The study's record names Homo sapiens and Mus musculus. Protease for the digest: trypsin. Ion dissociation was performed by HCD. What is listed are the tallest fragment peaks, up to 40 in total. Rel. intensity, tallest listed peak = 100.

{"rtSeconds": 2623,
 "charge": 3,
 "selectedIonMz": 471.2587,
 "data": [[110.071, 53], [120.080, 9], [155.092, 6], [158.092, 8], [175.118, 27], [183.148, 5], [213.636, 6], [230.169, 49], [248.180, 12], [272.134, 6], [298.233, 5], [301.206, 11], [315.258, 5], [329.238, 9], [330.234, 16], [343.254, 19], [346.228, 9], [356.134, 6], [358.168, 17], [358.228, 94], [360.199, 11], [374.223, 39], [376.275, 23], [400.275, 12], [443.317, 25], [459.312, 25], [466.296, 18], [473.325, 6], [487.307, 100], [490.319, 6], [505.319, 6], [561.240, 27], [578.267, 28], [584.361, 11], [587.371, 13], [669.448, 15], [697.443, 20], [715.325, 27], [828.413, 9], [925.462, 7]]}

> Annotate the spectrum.
y1	175.118
y3	360.199
y4	578.267
y5	715.325
y5^2	358.168
y6	828.413
y7	925.462
b2	374.223
b3	487.307
b4	584.361
b5	697.443
y1-NH3	158.092
y2-NH3	272.134
y4-NH3	561.240
a2	346.228
a3	459.312
a5	669.448
int. HW(diox)	356.134
immonium H	110.071
cleaved tag	230.169

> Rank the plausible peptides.
(tmt)-GSLPLHW(diox)ANR (probable)

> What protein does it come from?
Nucleolar protein 14 (Nop14, Q8R3N1, Mus musculus), residues 665 to 674.

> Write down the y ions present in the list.
y1, y3, y4, y5, y6 and y7.

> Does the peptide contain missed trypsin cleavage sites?
No, none.